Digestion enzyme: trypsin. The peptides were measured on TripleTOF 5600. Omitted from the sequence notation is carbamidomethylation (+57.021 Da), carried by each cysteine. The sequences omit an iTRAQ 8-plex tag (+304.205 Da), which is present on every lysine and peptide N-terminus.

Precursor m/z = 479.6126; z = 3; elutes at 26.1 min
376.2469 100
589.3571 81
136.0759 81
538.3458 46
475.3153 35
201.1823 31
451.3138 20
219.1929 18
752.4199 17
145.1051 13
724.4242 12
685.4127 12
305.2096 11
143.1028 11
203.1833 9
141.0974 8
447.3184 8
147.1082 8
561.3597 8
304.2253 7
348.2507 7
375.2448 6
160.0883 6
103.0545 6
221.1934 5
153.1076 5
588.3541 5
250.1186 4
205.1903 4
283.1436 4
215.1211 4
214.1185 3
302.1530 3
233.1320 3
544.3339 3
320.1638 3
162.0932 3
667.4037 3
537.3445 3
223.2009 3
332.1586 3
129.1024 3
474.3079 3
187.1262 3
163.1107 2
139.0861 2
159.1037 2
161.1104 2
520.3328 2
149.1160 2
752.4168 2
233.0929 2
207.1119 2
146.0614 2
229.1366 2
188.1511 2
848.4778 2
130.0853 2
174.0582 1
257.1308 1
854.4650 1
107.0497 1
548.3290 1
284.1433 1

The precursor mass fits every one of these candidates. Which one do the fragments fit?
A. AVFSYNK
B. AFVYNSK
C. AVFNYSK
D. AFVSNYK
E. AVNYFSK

Option E, AVNYFSK.

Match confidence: 99%
Annotated peaks:
mz,ion
136.0759,imm Y
214.1185,int. VN
305.2096,whole tag
348.2507,a1
376.2469,b1
447.3184,a2
451.3138,y1
475.3153,b2
520.3328,y2-H2O
538.3458,y2
561.3597,a3
589.3571,b3
667.4037,y3-H2O
685.4127,y3
724.4242,a4
752.4199,b4
848.4778,y4